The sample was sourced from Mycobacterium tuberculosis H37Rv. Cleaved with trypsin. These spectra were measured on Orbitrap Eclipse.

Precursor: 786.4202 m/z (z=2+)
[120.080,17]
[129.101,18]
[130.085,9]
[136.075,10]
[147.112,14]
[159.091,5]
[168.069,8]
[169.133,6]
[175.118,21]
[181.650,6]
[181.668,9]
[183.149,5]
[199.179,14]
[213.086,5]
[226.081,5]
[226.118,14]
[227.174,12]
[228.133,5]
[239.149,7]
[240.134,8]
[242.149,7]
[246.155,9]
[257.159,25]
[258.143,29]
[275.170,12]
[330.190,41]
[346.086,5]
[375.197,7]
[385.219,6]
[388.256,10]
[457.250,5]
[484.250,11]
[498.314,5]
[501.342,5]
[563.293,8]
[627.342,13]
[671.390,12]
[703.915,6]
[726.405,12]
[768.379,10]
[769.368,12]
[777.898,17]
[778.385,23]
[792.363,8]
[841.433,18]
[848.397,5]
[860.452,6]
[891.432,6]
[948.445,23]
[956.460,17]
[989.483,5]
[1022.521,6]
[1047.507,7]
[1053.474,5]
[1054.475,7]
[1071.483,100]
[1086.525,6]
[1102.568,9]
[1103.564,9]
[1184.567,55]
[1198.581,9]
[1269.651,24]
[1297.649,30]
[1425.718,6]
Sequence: RVEIEVDDDLIQK
Posterior probability: 0.99
Chemical formula: C67H114N18O25
Calculated monoisotopic mass: 1570.8203 Da
Precursor error: +3.6 ppm
Explained intensity: 53%
Bond coverage: 9 of 12
From protein: Uncharacterized protein Rv0634A (Rv0634A, P9WKS5)
Protein's organism: Mycobacterium tuberculosis
Observed mass: 1570.826 Da
Annotated peaks: 147.11 -> y(1); 275.17 -> y(2); 388.26 -> y(3); 501.34 -> y(4); 385.22 -> b(3); 627.34 -> b(5); 726.41 -> b(6); 841.43 -> b(7); 956.46 -> b(8); 1071.48 -> b(9); 1184.57 -> b(10); 1297.65 -> b(11); 1425.72 -> b(12); 129.10 -> y(1)-H2O; 130.09 -> y(1)-NH3; 257.16 -> y(2)-H2O; 258.14 -> y(2)-NH3; 239.15 -> b(2)-NH3; 1053.47 -> b(9)-H2O; 1054.48 -> b(9)-NH3; 777.90 -> precursor-NH3^2; 199.18 -> int LI-CO; 227.17 -> int LI; 242.15 -> int IQ; 346.09 -> int DDD